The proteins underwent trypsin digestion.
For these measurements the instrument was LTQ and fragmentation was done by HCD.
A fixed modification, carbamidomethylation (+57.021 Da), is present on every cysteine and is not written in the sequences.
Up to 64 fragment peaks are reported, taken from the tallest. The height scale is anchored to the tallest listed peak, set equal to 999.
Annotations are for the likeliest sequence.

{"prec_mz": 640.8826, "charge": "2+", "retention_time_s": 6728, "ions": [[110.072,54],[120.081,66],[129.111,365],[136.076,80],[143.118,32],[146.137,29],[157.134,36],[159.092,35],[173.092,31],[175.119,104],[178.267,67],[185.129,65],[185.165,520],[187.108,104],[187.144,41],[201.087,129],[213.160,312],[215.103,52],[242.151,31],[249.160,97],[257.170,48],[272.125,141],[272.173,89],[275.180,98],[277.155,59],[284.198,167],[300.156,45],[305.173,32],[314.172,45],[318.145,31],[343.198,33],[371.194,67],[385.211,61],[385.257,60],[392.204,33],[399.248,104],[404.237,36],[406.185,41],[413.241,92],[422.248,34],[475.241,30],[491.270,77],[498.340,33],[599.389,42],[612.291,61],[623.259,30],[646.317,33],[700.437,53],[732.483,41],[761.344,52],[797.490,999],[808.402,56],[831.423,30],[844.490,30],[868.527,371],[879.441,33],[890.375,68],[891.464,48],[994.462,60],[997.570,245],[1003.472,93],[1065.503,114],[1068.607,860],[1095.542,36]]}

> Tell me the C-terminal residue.
Arginine [R].

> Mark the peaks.
175.119 y1 | 272.173 y2 | 385.257 y3 | 498.340 y4 | 599.389 y5 | 700.437 y6 | 797.490 y7 | 399.248 y7^2 | 868.527 y8 | 997.570 y9 | 1068.607 y10 | 213.160 b2 | 284.198 b3 | 413.241 b4 | 185.165 a2 | 157.134 int IA-CO | 173.092 int AE-CO | 185.129 int IA | 201.087 int AE | 272.125 int AEA | 300.156 int PTT | 314.172 int IAE | 371.194 int APTT | 385.211 int IAEA

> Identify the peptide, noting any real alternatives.
VIAEAPTTILPR
Estimated probability: 99%
Other contenders: none close

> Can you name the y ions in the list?
y1, y2, y3, y4, y5, y6, y7, y8, y9 and y10.

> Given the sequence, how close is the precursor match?
The expected m/z is 640.8823, making the error +0.5 ppm.